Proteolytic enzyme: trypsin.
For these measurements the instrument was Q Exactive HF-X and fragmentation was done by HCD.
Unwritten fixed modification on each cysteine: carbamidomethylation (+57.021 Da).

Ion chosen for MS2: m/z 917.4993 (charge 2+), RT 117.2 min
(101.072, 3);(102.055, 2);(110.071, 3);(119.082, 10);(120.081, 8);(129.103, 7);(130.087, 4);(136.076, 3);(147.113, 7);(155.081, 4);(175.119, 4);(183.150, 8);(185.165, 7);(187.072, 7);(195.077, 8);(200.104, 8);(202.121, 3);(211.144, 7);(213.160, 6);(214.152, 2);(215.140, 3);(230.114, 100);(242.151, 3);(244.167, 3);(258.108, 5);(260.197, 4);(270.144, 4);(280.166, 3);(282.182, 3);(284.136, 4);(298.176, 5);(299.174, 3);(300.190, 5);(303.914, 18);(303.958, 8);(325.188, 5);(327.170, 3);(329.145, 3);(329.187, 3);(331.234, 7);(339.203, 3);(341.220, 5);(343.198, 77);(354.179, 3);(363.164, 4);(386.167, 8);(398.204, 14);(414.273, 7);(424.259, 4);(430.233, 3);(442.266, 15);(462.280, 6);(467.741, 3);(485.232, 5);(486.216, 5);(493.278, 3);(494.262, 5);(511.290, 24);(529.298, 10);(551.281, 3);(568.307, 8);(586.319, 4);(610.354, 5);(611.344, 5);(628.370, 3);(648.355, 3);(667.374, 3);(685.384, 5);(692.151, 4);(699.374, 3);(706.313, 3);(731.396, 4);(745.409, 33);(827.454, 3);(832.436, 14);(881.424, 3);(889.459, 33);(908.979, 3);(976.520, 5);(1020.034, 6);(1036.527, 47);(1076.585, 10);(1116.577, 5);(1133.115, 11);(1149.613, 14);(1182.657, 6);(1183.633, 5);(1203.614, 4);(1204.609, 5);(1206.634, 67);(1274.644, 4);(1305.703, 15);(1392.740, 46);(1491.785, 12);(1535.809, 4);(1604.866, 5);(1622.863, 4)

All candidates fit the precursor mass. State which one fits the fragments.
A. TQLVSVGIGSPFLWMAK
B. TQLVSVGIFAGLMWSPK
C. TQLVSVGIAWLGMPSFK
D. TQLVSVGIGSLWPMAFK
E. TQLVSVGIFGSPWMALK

The answer is E, TQLVSVGIFGSPWMALK. The b and y ions that match come to 15 for A, 16 for B, 14 for C, 14 for D and 18 for E.

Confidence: very strong, 99%
Ions assigned: imm(Q) (101.072), imm(F) (120.081), y(1)-H2O (129.103), y(1)-NH3 (130.087), y(1) (147.113), int(LV-CO) (185.165), a(2) (202.121), int(LV) (213.160), b(2) (230.114), int(QL) (242.151), y(2) (260.197), int(LVS-H2O) (282.182), int(LVS) (300.190), b(3)-H2O (325.188), y(3) (331.234), int(QLV) (341.220), b(3) (343.198), a(4) (414.273), b(4)-H2O (424.259), b(4) (442.266), int(PWMA) (486.216), b(5)-H2O (511.290), b(5) (529.298), b(6)-H2O (610.354), b(6)-NH3 (611.344), b(6) (628.370), y(5) (648.355), b(7)-H2O (667.374), b(7) (685.384), y(6) (745.409), y(7) (832.436), y(8) (889.459), p-NH3++ (908.979), y(9) (1036.527), y(10) (1149.613), y(11) (1206.634), y(12) (1305.703), y(13) (1392.740)